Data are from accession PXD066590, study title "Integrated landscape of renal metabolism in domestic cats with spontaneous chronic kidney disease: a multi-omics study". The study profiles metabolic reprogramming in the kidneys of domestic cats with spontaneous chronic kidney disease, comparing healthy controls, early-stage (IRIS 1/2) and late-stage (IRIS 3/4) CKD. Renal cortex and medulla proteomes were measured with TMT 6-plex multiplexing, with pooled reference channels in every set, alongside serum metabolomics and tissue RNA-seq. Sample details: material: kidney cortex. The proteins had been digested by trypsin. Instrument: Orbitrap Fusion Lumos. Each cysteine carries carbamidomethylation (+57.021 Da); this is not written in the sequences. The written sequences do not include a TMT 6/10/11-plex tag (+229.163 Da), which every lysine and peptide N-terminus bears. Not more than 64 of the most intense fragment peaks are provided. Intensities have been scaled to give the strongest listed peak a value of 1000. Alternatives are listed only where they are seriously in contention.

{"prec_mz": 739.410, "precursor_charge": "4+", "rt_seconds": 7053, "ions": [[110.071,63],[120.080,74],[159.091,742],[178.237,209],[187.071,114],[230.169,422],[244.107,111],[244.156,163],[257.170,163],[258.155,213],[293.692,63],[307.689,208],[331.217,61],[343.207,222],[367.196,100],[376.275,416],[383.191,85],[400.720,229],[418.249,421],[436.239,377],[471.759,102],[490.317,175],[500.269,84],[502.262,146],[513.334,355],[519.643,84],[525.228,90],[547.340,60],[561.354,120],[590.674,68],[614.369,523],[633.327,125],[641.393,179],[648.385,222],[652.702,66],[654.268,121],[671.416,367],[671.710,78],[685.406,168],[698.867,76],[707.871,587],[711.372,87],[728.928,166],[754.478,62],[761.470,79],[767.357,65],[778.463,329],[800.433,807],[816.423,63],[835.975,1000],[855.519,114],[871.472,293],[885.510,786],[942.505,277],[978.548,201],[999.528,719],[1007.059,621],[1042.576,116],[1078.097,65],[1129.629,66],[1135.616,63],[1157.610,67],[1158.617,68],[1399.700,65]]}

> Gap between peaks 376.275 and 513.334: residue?
They sit 137.059 apart, and that matches histidine (H) (residue mass 137.059).

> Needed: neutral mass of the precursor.
2953.611 Da. Working: subtract the proton mass 1.00728 from the m/z, then multiply by 4.

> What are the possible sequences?
  TSPVADAAGWVDVDKETLQHK (99%)

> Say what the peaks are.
[(110.071, "imm(H)"), (159.091, "imm(W)"), (187.071, "internal-AD"), (230.169, "intact tag"), (244.107, "internal-GW"), (257.170, "y2^2"), (331.217, "b1"), (376.275, "y1"), (383.191, "internal-PVAD"), (418.249, "b2"), (513.334, "y2"), (590.674, "y11^3"), (614.369, "b4"), (641.393, "y3"), (652.702, "y12^3"), (671.416, "y7^2"), (671.710, "y13^3"), (685.406, "b5"), (728.928, "y8^2"), (754.478, "y4"), (778.463, "y9^2"), (800.433, "b6"), (835.975, "y10^2"), (855.519, "y5"), (871.472, "b7"), (885.510, "y11^2"), (942.505, "b8"), (978.548, "y12^2"), (999.528, "b9"), (1007.059, "y13^2"), (1042.576, "y14^2"), (1078.097, "y15^2"), (1135.616, "y16^2"), (1157.610, "b18^2"), (1399.700, "b12")]

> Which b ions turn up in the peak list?
b1, b2, b4, b5, b6, b7, b8, b9, b12 and b18.

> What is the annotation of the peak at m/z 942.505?
The peak at m/z 942.505 is b8: the first 8 residues (TSPVADAA), charge 1+.